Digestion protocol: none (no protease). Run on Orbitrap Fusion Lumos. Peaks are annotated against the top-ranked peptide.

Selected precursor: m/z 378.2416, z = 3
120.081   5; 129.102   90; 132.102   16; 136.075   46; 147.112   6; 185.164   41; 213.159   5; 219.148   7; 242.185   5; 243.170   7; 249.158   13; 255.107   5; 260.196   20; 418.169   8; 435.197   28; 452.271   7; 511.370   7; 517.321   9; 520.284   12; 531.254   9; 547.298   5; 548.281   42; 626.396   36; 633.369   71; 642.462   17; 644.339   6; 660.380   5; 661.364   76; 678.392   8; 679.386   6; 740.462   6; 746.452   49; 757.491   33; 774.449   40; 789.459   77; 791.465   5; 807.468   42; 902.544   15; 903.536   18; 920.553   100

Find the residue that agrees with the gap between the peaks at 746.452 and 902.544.
The gap equals 156.092 and corresponds to arginine (R), which has a residue mass of 156.101.

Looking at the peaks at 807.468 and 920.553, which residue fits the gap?
The residue mass of leucine or isoleucine (L/I) is 113.084, which matches the gap of 113.085.

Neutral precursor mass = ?
It comes to 1131.703 Da, via (m/z − 1.00728) × 3.

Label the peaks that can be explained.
{"y1+": 132.102, "y5+": 679.386, "y6+": 807.468, "y7+": 920.553, "y8++": 517.321, "b2+": 213.159, "b6+": 746.452, "b7+": 902.544, "y5-H2O+": 661.364, "y6-H2O+": 789.459, "y7-NH3+": 903.536, "y7-NH3++": 452.271, "a2+": 185.164, "internal LK": 242.185, "internal EYRV": 548.281, "Y immonium": 136.075}

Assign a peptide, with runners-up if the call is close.
VLLKEYRVI
Confidence in the match: 0.99